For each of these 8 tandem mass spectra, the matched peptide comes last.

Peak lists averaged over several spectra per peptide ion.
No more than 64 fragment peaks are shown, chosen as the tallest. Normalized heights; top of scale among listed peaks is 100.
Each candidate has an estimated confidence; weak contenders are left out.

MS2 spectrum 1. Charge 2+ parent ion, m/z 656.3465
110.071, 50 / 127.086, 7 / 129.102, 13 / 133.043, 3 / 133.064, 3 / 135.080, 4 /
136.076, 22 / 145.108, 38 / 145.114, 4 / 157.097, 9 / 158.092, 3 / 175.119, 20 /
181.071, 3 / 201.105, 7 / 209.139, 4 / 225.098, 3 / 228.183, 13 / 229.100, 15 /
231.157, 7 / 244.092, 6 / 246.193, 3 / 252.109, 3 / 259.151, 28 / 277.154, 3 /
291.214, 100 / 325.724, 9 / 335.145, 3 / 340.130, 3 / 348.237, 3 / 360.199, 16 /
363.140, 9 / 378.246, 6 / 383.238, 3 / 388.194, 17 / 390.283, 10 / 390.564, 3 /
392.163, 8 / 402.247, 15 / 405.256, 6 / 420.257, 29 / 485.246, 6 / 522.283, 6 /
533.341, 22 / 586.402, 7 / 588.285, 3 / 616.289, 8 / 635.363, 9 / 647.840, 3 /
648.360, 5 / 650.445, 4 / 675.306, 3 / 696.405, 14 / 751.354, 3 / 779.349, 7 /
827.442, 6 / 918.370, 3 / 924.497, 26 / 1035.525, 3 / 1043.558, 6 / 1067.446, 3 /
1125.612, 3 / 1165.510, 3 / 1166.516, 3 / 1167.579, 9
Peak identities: y1 291.214, intact tag 145.108, y2 420.257, b1 259.151, y6 924.497, Y immonium 136.076, y3 533.341, b2 388.194, a2 360.199, y2-H2O 402.247, int(PM) 229.100, y4 696.405, int(PMY) 392.163, b4 616.289, a1 231.157, int(PM-CO) 201.105, b5 779.349, y5 827.442, b3 485.246, a5 751.354, y7-H2O 1035.525, int(YL) 277.154, a4 588.285
Peptide candidates:
1. (itraq4)-NEPMYLEK(itraq4): very high, 99%
Matched intensity: 60%; Bond coverage: 7 of 7; Organism: Plasmodium falciparum

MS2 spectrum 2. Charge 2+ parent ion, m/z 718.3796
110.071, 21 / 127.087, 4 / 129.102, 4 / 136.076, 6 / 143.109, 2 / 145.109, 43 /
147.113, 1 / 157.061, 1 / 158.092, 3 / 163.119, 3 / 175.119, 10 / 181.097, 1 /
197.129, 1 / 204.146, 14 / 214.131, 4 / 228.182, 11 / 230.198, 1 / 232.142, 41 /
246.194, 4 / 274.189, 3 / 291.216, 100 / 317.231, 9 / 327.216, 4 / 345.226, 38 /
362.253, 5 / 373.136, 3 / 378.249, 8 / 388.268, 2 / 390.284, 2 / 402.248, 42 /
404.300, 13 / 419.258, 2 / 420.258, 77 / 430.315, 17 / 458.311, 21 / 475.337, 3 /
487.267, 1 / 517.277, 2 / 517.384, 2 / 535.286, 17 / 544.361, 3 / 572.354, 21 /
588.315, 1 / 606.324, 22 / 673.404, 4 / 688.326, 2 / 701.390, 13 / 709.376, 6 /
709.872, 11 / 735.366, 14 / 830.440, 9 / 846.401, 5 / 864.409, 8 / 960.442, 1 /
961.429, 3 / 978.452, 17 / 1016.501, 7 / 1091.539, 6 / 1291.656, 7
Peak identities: y1 291.216, y2 420.258, intact tag 145.109, y2-H2O 402.248, b1 232.142, b2 345.226, y4 606.324, b3 458.311, b4 572.354, y3 535.286, a3 430.315, y7 978.452, a1 204.146, y5 735.366, b5 701.390, p-NH3^2 709.872, a2 317.231, b6 830.440, y6 864.409, b8 1016.501, y8 1091.539, p-H2O^2 709.376, y6-H2O 846.401, b2-H2O 327.216, a5 673.404, y7-NH3 961.429, int(NEE) 373.136, y1-NH3 274.189, a4 544.361, y3-H2O 517.277, y4-H2O 588.315, y7-H2O 960.442
Peptide candidates:
1. (itraq4)-SLLNEEADEK(itraq4): very high, 99%
Matched intensity: 82%; Bond coverage: 9 of 9

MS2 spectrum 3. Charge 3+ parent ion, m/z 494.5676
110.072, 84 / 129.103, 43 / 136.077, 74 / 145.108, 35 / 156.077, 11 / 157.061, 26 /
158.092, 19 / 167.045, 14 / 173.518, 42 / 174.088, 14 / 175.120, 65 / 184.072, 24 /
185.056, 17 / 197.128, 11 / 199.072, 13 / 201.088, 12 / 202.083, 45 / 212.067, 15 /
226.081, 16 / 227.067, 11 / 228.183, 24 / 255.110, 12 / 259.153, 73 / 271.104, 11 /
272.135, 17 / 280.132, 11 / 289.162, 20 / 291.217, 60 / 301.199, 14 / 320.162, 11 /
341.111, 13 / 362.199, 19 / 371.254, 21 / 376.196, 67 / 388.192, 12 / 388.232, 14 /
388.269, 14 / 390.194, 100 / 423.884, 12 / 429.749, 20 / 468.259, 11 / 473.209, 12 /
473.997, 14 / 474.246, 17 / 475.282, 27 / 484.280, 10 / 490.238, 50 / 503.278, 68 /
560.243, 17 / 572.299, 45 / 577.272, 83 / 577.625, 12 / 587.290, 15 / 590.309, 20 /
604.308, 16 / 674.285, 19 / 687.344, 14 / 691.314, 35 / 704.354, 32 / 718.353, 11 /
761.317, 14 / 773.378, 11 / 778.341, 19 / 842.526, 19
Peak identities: b2 390.194, y5 577.272, b1 259.153, b3 503.278, y3 376.196, y1 175.120, y4 490.238, int(SN) 202.083, b4-H2O 572.299, intact tag 145.108, y6 691.314, b5 704.354, a3 475.282, int(SN-H2O) 184.072, b4 590.309, y2 289.162, a2 362.199, y6-NH3 674.285, y7 778.341, y1-NH3 158.092, y2-NH3 272.135, y5-NH3 560.243, int(SN-CO) 174.088, y7-NH3 761.317, y4-NH3 473.209, b6-H2O 773.378, y5-H2O^2 280.132
Peptide candidates:
1. (itraq4)-NMLSNSNSNSNR: very high, 99%
Matched intensity: 56%; Bond coverage: 11 of 11

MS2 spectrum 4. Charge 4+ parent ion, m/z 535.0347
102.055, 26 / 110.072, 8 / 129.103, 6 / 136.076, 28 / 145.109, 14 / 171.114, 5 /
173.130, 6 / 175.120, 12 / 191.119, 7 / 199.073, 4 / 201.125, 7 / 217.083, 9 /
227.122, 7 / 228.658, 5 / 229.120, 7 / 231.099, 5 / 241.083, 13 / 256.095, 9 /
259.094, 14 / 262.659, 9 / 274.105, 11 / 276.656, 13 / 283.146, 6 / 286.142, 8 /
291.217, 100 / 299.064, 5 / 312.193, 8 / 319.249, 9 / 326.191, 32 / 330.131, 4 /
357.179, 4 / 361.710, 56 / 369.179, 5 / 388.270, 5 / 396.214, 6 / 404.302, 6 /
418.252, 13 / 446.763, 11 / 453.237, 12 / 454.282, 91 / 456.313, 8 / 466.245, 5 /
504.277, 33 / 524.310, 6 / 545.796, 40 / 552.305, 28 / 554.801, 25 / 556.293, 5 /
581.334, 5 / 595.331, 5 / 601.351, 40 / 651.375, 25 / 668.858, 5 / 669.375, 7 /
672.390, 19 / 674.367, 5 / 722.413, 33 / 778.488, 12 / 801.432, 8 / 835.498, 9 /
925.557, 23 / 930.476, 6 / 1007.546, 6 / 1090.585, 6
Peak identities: y1 291.217, y2 454.282, b6^2 361.710, y3 601.351, b10-H2O^2 545.796, b6 722.413, b9^2 504.277, b5^2 326.191, Y immonium 136.076, b4 552.305, E immonium 102.055, b10^2 554.801, b5 651.375, y4 672.390, intact tag 145.109, int(EE) 259.094, b4^2 276.656, b7^2 418.252, int(EE-H2O) 241.083, b3 453.237, int(GDT) 274.105, b8^2 446.763, b7 835.498, int(GDT-H2O) 256.095, int(DT) 217.083, H immonium 110.072, y5 801.432, int(LGD) 286.142, int(TV) 201.125, b3^2 227.122, int(VE) 229.120, y6 930.476, b9 1007.546, a4 524.310, int(TV-CO) 173.130, b2 396.214, b10-H2O 1090.585, b12^2 668.858, int(EE-CO) 231.099, int(VA) 171.114, b11-H2O^2 595.331, int(DT-H2O) 199.073, int(ALGD) 357.179, int(EEA) 330.131
Peptide candidates:
1. (itraq4)-NHGVVALGDTVEEAFYK(itraq4): very high, 99%
Matched intensity: 84%; Bond coverage: 15 of 16

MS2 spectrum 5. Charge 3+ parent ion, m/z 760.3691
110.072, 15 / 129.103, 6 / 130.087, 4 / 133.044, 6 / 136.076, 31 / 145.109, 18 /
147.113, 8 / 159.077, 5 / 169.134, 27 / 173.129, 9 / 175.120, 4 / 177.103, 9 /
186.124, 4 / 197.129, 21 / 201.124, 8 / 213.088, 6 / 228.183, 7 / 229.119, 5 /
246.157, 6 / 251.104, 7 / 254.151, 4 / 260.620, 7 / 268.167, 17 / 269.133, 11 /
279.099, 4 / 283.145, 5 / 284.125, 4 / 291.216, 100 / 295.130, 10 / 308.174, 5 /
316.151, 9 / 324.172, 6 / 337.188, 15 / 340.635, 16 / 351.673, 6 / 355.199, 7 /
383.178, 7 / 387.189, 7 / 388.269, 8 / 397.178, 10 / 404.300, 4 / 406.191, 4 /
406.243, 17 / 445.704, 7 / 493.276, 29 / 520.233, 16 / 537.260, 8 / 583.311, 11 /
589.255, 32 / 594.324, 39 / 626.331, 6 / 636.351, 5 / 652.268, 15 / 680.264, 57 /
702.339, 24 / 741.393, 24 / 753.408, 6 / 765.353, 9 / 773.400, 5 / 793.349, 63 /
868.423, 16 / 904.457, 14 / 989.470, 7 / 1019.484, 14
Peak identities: y1 291.216, b5 793.349, b4 680.264, y4 594.324, Y immonium 136.076, y3 493.276, int(PV-CO) 169.134, y5 741.393, int(PV) 197.129, intact tag 145.109, y2 406.243, int(PVA) 268.167, b3 520.233, a4 652.268, y6 904.457, y7 1019.484, int(PVASLD) 583.311, int(SLD) 316.151, a5 765.353, int(SL-CO) 173.129, int(SL) 201.124, int(ASLD) 387.189, int(DY-CO) 251.104, int(PVAS) 355.199, b7 989.470, C(cam) immonium 133.044, b1 246.157, int(LD) 229.119, int(AS) 159.077, b2 406.191, int(DY) 279.099
Peptide candidates:
1. (itraq4)-TC(cam)NC(cam)IPVASLDYFTSDK(itraq4): very high, 99%
Matched intensity: 67%; Bond coverage: 13 of 16

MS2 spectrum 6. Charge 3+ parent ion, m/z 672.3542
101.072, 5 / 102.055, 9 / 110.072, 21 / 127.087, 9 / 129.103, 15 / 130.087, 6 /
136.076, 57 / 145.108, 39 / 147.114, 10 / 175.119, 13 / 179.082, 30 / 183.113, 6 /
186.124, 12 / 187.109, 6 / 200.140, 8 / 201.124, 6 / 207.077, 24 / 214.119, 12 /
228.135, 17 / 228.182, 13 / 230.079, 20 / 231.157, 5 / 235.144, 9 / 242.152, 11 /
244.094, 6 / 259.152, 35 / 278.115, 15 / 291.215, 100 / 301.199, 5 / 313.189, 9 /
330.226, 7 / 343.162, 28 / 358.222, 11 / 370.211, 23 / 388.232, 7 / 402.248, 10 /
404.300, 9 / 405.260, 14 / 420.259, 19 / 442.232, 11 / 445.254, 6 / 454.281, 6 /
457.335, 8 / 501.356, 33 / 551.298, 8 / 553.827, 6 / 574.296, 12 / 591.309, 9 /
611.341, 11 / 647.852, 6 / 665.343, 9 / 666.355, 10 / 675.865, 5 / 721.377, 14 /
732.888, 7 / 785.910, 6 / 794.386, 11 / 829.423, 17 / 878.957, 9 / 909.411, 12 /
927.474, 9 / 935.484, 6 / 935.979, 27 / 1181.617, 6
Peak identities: y1 291.215, intact tag 145.108, b1 259.152, y2 420.259, y11^2 829.423, y6 909.411, b4 574.296, b8^2 611.341, b2 358.222, y5 794.386, y2-H2O 402.248, p-H2O^3 666.355, y4 665.343, y7^2 591.309, y12^2 878.957, E immonium 102.055, y3 551.298, b10^2 732.888, a2 330.226, y8^2 647.852, b7^2 553.827, b3 445.254, y7 1181.617, y10^2 785.910, a1 231.157, b9^2 675.865
Peptide candidates:
1. (itraq4)-NVSEFLK(itraq4)DENMEK(itraq4): very high, 99%
Matched intensity: 42%; Bond coverage: 12 of 12; Organism: Plasmodium falciparum

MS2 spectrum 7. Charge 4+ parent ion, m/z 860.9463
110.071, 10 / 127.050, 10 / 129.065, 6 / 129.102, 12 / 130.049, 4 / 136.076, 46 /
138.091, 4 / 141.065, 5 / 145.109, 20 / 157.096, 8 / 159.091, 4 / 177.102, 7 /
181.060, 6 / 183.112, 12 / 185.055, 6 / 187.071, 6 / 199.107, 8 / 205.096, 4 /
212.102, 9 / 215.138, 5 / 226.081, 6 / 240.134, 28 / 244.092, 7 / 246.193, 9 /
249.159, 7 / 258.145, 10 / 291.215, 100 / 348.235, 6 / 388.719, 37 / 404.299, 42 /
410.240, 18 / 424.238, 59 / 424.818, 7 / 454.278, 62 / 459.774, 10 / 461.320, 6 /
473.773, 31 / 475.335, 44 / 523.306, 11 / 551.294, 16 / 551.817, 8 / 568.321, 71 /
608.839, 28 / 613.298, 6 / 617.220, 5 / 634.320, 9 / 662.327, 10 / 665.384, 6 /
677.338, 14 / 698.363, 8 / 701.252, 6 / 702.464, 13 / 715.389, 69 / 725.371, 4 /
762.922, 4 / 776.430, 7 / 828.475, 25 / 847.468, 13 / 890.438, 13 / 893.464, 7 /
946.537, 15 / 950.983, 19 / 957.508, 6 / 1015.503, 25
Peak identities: y1 291.215, y3 568.321, y4 715.389, y2 454.278, b5^2 424.238, Y immonium 136.076, b4^2 388.719, b6^2 473.773, b9^2 608.839, b16^2 1015.503, y5 828.475, intact tag 145.109, b15^2 950.983, y3-NH3 551.294, b6 946.537, b16^3 677.338, b5 847.468, int(VG-CO) 129.102, b7^2 523.306, H immonium 110.071, b15^3 634.320, y4-NH3 698.363, b8^2 551.817, int(VG) 157.096, int(NE) 244.092, b4 776.430, b14^2 893.464, int(NE-H2O) 226.081, y6 957.508, b10^2 665.384
Peptide candidates:
1. (itraq4)-MK(itraq4)NNAVVGNIGHFDDEIQVNELFNYK(itraq4): very high, 99%
Matched intensity: 69%; Bond coverage: 16 of 25; Organism: Plasmodium falciparum

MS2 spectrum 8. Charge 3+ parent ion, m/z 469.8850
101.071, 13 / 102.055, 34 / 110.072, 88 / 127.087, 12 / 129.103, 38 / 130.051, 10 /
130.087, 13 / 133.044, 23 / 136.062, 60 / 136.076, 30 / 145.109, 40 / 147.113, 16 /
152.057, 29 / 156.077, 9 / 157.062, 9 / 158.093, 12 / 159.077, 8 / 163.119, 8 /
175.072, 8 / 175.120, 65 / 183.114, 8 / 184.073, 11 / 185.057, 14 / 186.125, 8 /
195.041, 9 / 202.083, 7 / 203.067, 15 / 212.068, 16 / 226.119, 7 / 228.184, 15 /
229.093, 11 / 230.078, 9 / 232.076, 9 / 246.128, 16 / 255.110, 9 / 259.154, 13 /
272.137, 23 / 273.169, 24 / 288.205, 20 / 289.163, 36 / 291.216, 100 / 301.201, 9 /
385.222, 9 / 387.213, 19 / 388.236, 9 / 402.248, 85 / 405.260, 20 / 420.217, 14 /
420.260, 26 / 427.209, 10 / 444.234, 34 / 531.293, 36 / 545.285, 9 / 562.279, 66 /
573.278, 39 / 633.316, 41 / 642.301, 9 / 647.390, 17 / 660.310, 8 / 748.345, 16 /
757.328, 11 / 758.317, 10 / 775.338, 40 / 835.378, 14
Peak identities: y3 402.248, y4 562.279, y1 175.120, y5 633.316, intact tag 145.109, b6 775.338, b4 573.278, y2 289.163, b3 444.234, E immonium 102.055, b1 273.169, C(cam) immonium 133.044, y2-NH3 272.137, b2 387.213, y6 748.345, y7 835.378, Q immonium 101.071, y1-NH3 158.093, b6-H2O 757.328, b3-NH3 427.209, b6-NH3 758.317, y3-NH3 385.222, a4 545.285, b5-H2O 642.301, b5 660.310
Peptide candidates:
1. (itraq4)-QNGESDAC(cam)LNR: very high, 99%
Matched intensity: 47%; Bond coverage: 10 of 10

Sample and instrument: Species: Plasmodium falciparum. Fragmentation was carried out by HCD.